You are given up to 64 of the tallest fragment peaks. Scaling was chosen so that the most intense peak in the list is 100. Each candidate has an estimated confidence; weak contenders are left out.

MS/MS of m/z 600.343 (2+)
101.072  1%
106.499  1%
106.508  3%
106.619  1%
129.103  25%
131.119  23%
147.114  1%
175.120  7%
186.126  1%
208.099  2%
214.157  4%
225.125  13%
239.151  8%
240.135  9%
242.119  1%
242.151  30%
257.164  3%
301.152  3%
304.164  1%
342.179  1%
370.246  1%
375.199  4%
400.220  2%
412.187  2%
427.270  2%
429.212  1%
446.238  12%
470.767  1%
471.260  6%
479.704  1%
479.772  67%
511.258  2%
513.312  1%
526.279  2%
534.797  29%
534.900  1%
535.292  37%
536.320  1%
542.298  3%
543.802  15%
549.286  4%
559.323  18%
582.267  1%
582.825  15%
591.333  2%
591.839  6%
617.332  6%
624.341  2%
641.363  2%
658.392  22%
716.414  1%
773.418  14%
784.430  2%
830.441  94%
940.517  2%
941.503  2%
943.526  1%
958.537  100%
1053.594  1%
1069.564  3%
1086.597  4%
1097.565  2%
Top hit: IQKGDVLAAER 99%
Share of listed intensity explained: 80%
Cleavages seen: 10 of 10
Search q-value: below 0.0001
Protein match: Phosphoenolpyruvate synthase (C3Y92_12885, A0A4P6HLI7)
Residues: 497-507
Neutral mass: 1198.671 Da
Peak identities: 175.120 (y1), 304.164 (y2), 375.199 (y3), 446.238 (y4), 559.323 (y5), 658.392 (y6), 773.418 (y7), 830.441 (y8), 958.537 (y9), 479.772 (y9++), 1086.597 (y10), 543.802 (y10++), 242.151 (b2), 370.246 (b3), 427.270 (b4), 542.298 (b5), 641.363 (b6), 429.212 (y4-NH3), 941.503 (y9-NH3), 470.767 (y9-H2O++), 471.260 (y9-NH3++), 1069.564 (y10-NH3), 534.797 (y10-H2O++), 535.292 (y10-NH3++), 225.125 (b2-NH3), 624.341 (b6-NH3), 214.157 (a2), 591.333 (precursor-H2O++), 186.126 (KG internal), 257.164 (QK internal), 301.152 (KGD internal), 400.220 (KGDV internal), 101.072 (imm Q)

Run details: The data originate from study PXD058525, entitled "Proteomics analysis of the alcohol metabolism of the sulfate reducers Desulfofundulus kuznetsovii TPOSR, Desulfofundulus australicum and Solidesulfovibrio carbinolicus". Conditions of this sample: material: cells; genotype: wild type; treatment: electron donor: ethanol; dose: 20 mM; medium: sulfate basal medium with cobalt and vitamin B12; time: mid-exponential phase. Protease used: trypsin. How were the spectra acquired? On Orbitrap Exploris 480, using HCD.